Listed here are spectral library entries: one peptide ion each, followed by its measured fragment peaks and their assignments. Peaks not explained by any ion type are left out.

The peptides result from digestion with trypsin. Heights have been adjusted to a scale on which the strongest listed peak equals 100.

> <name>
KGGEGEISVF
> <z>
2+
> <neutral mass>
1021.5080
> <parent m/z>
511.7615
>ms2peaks
(120.081, 100)(imm(F)) (166.086, 51)(y1) (429.217, 9)(b5) (558.256, 22)(b6)
(671.339, 19)(b7) (740.358, 38)(b8-H2O) (758.367, 32)(b8) (839.438, 11)(b9-H2O)
(857.441, 13)(b9)
END
How sure: near certain